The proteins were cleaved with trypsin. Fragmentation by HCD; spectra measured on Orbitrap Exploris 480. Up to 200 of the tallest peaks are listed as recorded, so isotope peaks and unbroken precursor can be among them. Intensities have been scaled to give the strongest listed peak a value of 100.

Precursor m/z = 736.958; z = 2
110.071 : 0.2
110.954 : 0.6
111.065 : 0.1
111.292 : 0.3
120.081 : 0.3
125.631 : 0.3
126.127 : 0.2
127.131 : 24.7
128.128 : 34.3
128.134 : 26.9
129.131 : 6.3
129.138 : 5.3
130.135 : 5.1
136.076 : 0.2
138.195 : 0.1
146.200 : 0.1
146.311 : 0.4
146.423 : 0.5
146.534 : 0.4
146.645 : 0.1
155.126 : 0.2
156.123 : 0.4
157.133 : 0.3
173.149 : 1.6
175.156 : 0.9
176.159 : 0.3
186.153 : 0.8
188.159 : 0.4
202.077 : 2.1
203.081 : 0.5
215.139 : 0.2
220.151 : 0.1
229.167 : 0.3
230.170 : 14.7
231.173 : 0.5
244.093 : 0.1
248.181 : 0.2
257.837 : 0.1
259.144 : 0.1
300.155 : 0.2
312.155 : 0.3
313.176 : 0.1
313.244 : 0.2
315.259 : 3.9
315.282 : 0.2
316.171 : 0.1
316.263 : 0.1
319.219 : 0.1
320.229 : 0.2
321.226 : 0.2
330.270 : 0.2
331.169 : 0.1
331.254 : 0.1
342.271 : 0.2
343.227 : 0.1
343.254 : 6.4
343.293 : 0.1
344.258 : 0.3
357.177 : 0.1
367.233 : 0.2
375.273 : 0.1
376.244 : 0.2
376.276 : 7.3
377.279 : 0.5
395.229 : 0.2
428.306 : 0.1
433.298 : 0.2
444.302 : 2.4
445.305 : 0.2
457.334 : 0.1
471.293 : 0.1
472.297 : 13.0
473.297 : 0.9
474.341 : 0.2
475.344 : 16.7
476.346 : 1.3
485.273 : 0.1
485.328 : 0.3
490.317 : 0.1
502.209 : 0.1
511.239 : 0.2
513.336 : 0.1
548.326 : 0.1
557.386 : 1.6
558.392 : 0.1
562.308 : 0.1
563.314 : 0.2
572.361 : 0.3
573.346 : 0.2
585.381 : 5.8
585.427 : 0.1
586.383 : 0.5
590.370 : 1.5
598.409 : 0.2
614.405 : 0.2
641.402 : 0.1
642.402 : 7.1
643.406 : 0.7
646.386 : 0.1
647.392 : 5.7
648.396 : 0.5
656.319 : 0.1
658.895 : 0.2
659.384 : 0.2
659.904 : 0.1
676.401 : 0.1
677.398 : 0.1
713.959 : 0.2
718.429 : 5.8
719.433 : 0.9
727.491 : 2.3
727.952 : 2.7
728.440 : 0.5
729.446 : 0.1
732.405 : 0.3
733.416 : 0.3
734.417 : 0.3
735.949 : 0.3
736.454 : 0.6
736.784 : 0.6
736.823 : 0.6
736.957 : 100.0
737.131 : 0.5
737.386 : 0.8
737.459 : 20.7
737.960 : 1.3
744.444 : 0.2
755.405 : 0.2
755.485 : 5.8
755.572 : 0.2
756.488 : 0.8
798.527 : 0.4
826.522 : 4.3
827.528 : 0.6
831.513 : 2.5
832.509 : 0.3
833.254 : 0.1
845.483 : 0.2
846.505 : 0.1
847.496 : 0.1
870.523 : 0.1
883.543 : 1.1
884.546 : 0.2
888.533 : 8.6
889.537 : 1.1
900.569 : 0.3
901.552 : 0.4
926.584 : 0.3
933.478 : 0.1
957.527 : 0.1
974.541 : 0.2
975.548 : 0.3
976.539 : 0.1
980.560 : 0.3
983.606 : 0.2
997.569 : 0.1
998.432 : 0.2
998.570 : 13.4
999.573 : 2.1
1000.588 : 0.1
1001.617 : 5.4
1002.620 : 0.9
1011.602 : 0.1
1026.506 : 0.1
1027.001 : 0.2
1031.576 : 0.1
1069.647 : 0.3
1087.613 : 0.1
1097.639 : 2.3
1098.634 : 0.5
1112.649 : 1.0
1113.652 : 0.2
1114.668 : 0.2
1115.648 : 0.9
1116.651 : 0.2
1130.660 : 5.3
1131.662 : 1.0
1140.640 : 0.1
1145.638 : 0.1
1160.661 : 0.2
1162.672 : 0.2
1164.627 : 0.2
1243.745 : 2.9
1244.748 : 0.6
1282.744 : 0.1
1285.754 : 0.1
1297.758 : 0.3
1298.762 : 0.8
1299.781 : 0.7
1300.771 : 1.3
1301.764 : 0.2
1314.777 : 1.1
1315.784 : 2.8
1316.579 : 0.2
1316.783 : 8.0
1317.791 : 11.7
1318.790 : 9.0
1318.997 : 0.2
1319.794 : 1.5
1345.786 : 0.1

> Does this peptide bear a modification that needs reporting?
The answer is yes: a TMT 6/10/11-plex tag on the N-terminus and a TMT 6/10/11-plex tag on K10.

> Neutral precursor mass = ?
First m/z − 1.00728, then × 2: 1471.901 Da.

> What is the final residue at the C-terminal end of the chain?
That is lysine (K).

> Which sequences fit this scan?
(+229.16)-LELGLAGDVK(+229.16)
P(correct): 99%
Other possibilities: none close

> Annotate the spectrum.
| m/z | ion |
|---|---|
| 736.957 | precursor^2+ |
| 128.128 | reporter |
| 128.134 | reporter |
| 127.131 | reporter |
| 737.459 | precursor^2+ 13C |
| 475.344 | y2 |
| 230.170 | cleaved tag |
| 998.570 | b8 |
| 472.297 | b2 |
| 888.533 | y7 |
| 376.276 | y1 |
| 642.402 | b4 |
| 343.254 | b1 |
| 129.131 | reporter |
| 718.429 | y5 |
| 585.381 | b3 |
| 755.485 | b5 |
| 647.392 | y4 |
| 1001.617 | y8 |
| 129.138 | reporter |
| 1130.660 | y9 |
| 130.135 | reporter |
| 826.522 | b6 |
| 315.259 | a1 |
| 727.952 | precursor-H2O^2+ |
| 831.513 | y6 |
| 444.302 | a2 |
| 727.491 | a5 |
| 1097.639 | b9 |
| 999.573 | b8 13C |
| 557.386 | a3 |
| 590.370 | y3 |
| 737.960 | precursor^2+ 13C2 |
| 476.346 | y2 13C |
| 889.537 | y7 13C |
| 883.543 | b7 |
| 1112.649 | y9-H2O |
| 1131.662 | y9 13C |
| 1002.620 | y8 13C |
| 719.433 | y5 13C |
| 473.297 | b2 13C |
| 756.488 | b5 13C |
| 643.406 | b4 13C |
| 827.528 | b6 13C |
| 648.396 | y4 13C |
| 728.440 | precursor-NH3^2+ |
| 231.173 | cleaved tag 13C |
| 377.279 | y1 13C |
| 586.383 | b3 13C |
| 1098.634 | b9 13C |
| 798.527 | a6 |
| 344.258 | b1 13C |
| 1069.647 | a9 |
| 572.361 | y3-H2O |
| 980.560 | b8-H2O |
| 1113.652 | y9-H2O 13C |
| 445.305 | a2 13C |
| 573.346 | y3-NH3 |
| 983.606 | y8-H2O |
| 884.546 | b7 13C |
| 614.405 | a4 |
| 126.127 | reporter |
| 300.155 | int(ELG) |
| 870.523 | y7-H2O |
| 457.334 | y2-H2O |
| 244.093 | int(AGD) |
| 316.263 | a1 13C |
| 357.177 | int(LAGD) |
| 558.392 | a3 13C |

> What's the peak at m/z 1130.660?
At m/z 1130.660 the ion is y9, which denotes the last 9 residues (ELGLAGDVK), charge 1+.

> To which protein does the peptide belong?
Pyruvate dehydrogenase (AOB46_10020, A0A0N0ZX73, Chryseobacterium indologenes), residues 302 to 311 (not unique: other genes encoding it, 1).

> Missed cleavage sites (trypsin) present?
No, none.

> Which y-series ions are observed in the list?
y1, y2, y3, y4, y5, y6, y7, y8 and y9.